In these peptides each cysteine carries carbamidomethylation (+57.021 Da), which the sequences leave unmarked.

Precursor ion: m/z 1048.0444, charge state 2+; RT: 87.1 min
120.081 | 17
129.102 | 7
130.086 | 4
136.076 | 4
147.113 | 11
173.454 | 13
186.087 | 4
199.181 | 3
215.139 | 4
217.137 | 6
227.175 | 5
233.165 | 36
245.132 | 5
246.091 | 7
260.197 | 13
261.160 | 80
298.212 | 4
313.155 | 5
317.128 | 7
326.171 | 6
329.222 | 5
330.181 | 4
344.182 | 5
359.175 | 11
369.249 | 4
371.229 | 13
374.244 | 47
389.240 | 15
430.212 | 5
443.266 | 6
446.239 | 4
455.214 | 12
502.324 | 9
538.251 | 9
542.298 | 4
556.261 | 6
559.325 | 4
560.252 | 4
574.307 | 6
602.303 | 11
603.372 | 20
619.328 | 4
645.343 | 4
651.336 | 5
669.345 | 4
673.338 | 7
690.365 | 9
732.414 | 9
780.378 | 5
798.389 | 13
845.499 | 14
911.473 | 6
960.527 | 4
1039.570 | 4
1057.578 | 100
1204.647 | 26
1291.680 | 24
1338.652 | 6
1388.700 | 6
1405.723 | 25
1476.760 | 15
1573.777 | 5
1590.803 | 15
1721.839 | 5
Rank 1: FLLMNANSFPDLETIEIK
Confidence: 0.99
Elemental formula: C96H151N21O29S
Theoretical neutral mass: 2094.0707 Da
Matched intensity: 85%
Bond coverage: 16 of 17
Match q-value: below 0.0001
Protein match: Valine--tRNA ligase (valS, A0AA86AMH1)
Location: 596-613
Organism: Sulfurospirillum multivorans
Stretches of unproven order: F1-L2
Identified fragments:
120.081 | 17 [imm F]
129.102 | 7 [y(1)-H2O]
130.086 | 4 [y(1)-NH3]
136.076 | 4 [?]
147.113 | 11 [y(1)]
173.454 | 13 [?]
186.087 | 4 [int NA]
199.181 | 3 [int LL-CO]
215.139 | 4 [int TI]
217.137 | 6 [int LM-CO]
227.175 | 5 [int LL]
233.165 | 36 [a(2)]
245.132 | 5 [int LM]
246.091 | 7 [int MN]
260.197 | 13 [y(2)]
261.160 | 80 [b(2)]
298.212 | 4 [?]
313.155 | 5 [?]
317.128 | 7 [int MNA]
326.171 | 6 [int PDL]
329.222 | 5 [?]
330.181 | 4 [?]
344.182 | 5 [int LET]
359.175 | 11 [int LMN]
369.249 | 4 [?]
371.229 | 13 [y(3)-H2O]
374.244 | 47 [b(3)]
389.240 | 15 [y(3)]
430.212 | 5 [int LMNA]
443.266 | 6 [?]
446.239 | 4 [?]
455.214 | 12 [int PDLE]
502.324 | 9 [y(4)]
538.251 | 9 [?]
542.298 | 4 [?]
556.261 | 6 [int PDLET]
559.325 | 4 [?]
560.252 | 4 [?]
574.307 | 6 [?]
602.303 | 11 [b(5)-NH3]
603.372 | 20 [y(5)]
619.328 | 4 [b(5)]
645.343 | 4 [?]
651.336 | 5 [?]
669.345 | 4 [int PDLETI]
673.338 | 7 [b(6)-NH3]
690.365 | 9 [b(6)]
732.414 | 9 [y(6)]
780.378 | 5 [?]
798.389 | 13 [?]
845.499 | 14 [y(7)]
911.473 | 6 [?]
960.527 | 4 [y(8)]
1039.570 | 4 [y(9)-H2O]
1057.578 | 100 [y(9)]
1204.647 | 26 [y(10)]
1291.680 | 24 [y(11)]
1338.652 | 6 [?]
1388.700 | 6 [y(12)-NH3]
1405.723 | 25 [y(12)]
1476.760 | 15 [y(13)]
1573.777 | 5 [y(14)-NH3]
1590.803 | 15 [y(14)]
1721.839 | 5 [y(15)]

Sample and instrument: The study covers Sulfurospirillum multivorans and Sulfurospirillum cavolei NBRC 109482. The sample: material: cells; extract: crude extract, short SDS gel cleanup. Proteins were subjected to digestion with trypsin. Acquisition details: instrument Orbitrap Fusion, fragmentation HCD.